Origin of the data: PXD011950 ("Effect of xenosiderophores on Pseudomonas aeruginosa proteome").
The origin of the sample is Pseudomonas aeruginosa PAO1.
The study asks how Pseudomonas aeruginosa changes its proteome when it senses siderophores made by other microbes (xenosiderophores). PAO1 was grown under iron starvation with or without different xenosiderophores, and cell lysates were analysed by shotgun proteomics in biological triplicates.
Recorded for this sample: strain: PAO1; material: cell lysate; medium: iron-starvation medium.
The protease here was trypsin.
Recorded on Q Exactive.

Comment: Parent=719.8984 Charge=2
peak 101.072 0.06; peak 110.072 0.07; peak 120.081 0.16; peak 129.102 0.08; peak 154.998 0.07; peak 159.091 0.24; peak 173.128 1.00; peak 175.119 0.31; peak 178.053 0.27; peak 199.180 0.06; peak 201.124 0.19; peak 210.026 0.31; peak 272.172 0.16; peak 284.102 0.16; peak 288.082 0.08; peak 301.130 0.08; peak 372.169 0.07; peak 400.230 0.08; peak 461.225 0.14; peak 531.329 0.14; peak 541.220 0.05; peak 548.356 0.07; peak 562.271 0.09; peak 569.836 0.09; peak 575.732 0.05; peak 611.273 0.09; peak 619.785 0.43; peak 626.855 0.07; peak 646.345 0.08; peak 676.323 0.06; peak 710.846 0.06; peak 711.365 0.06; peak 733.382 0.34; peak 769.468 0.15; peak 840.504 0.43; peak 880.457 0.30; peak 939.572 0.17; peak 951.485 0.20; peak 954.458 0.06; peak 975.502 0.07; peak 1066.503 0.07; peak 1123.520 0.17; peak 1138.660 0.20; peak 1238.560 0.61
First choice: WNAQVALQKQPR, 99%
Calculated monoisotopic mass: 1437.7841 Da; Intensity explained: 29%; Organism: Pseudomonas aeruginosa; Neutral mass: 1437.782 Da
Peak labels: 101.072 immonium Q; 159.091 immonium W; 175.119 y1; 272.172 y2; 284.102 b2-NH3; 301.130 b2; 372.169 b3; 400.230 y3; 569.836 y10(2+); 626.855 y11(2+); 769.468 y6; 840.504 y7; 939.572 y8; 1138.660 y10